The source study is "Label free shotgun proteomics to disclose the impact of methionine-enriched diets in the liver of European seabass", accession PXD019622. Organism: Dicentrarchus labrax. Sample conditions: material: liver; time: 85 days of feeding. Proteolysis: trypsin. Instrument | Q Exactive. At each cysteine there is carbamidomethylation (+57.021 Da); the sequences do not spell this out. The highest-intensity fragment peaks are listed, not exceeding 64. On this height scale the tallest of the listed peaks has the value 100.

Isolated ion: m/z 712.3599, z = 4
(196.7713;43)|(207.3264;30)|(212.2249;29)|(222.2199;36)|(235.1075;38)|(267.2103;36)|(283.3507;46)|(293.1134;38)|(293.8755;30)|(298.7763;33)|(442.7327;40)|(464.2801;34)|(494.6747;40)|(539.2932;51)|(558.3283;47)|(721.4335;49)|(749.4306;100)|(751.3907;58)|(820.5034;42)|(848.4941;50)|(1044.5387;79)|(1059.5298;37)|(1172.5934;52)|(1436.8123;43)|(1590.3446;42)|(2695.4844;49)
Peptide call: RPEGVPLVYESFNWQHGVFVGAAMR (confidence 0.90)
PTMs: none; Theoretical neutral mass: 2845.4122 Da; Precursor mass error: -0.6 ppm; Share of listed intensity explained: 41%; Cleavages seen: 6 of 24; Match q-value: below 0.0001; Protein match: phosphoenolpyruvate carboxykinase (GTP) (pck2, A0A8C4DW15); Protein positions: 466-490; Neutral mass: 2845.410 Da; Residues the ladder does not order: R1-V5, P6-L7, Y9-W14, H16-V18, F19-R25
Peak identities: y7 = 751.3907 | y10 +HGV = 1044.5387 | y11 +Q = 1172.5934 | b5 = 539.2932 | b7 +PL = 749.4306 | b8 +V = 848.4941 | a7 = 721.4335 | a8 = 820.5034